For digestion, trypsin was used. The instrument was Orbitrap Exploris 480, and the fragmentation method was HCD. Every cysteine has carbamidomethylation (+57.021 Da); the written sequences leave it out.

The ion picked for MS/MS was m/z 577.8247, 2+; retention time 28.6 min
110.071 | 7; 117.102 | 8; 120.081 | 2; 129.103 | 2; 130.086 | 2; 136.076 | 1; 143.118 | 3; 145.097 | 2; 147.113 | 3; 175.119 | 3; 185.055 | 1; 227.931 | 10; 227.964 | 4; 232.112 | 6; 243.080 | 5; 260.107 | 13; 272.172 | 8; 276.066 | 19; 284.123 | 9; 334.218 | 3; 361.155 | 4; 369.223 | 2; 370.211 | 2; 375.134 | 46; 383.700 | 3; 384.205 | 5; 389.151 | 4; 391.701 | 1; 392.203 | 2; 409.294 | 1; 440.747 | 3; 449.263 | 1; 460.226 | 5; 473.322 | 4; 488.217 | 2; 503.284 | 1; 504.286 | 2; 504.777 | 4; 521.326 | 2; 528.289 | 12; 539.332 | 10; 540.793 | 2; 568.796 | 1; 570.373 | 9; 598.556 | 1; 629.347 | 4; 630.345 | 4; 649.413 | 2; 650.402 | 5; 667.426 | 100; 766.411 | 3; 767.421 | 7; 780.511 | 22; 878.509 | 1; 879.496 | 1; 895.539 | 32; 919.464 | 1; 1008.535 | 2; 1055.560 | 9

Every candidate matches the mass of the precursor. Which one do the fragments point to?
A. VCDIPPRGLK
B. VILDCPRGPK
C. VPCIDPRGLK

A (VCDIPPRGLK). Number of matched b and y ions: 12 for A, 5 for B and 7 for C.

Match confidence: 0.99
Peak labels:
147.113 y1
473.322 y4
570.373 y5
667.426 y6
334.218 y6 2+
780.511 y7
895.539 y8
528.289 y9 2+
260.107 b2
375.134 b3
488.217 b4
1008.535 b9
129.103 y1-H2O
130.086 y1-NH3
650.402 y6-NH3
878.509 y8-NH3
232.112 a2
460.226 a4
276.066 internal CD
389.151 internal CDI